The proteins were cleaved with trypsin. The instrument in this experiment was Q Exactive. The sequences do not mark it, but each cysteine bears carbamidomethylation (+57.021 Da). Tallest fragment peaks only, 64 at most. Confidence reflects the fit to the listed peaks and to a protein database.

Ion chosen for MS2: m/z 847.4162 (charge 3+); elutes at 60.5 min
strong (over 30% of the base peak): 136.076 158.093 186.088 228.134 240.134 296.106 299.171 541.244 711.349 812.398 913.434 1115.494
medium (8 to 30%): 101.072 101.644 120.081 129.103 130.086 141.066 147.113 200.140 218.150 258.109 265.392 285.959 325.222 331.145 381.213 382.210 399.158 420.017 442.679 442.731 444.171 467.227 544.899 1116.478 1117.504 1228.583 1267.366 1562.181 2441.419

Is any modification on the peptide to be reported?
No, nothing to report.

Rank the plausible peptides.
NALSNNTIQELNISDTTGICYAK
Assignment confidence: 99%

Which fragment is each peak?
158.093  a(2)
541.244  y(4)
186.088  b(2)
1115.494  y(10)
228.134  int(LN)
299.171  b(3)
711.349  y(6)
136.076  imm(Y)
812.398  y(7)
218.150  y(2)
130.086  y(1)-NH3
258.109  int(QE)
381.213  y(3)
1228.583  y(11)
129.103  y(1)-H2O
200.140  y(2)-H2O
331.145  int(GIC)
101.072  imm(Q)
147.113  y(1)